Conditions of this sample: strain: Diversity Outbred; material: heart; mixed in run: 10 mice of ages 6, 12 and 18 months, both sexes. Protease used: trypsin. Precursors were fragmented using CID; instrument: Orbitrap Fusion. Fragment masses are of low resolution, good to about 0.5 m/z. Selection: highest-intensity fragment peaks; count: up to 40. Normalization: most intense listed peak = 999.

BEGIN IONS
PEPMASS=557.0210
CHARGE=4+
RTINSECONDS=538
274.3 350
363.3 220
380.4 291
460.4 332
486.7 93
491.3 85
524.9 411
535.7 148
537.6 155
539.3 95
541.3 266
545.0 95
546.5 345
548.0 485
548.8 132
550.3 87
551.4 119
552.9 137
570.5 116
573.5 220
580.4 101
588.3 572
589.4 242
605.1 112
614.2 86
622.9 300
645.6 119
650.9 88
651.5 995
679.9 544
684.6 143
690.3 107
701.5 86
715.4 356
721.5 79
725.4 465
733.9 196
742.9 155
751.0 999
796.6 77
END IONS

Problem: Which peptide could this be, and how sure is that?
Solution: (+229.16)-REEDEEGAVNAAHQGEVR - 99%

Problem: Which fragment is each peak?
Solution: b(12)(2+) = 751.0; b(16)(3+) = 651.5; y(5) = 588.3; b(10)(2+) = 679.9; y(6) = 725.4; b(11)(2+) = 715.4; y(2) = 274.3; y(4) = 460.4; b(9)(2+) = 622.9; b(4)(2+) = 380.4; y(5) isotope = 589.4; y(6)(2+) = 363.3; b(8)(2+) = 573.5; y(14)(2+) = 733.9; b(17)(3+) = 684.6; precursor-H2O(4+) = 552.9; y(12)(2+) = 605.1; y(9)(2+) = 491.3; y(7) = 796.6

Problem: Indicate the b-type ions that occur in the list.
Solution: b4, b8, b9, b10, b11, b12, b16 and b17.

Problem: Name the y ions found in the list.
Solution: y2, y4, y5, y6, y7, y9, y12 and y14.

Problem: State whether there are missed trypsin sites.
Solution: Missed after R1; count 1.

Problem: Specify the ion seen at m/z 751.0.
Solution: m/z 751.0: b(12)(2+), the first 12 residues (REEDEEGAVNAA), charge 2+.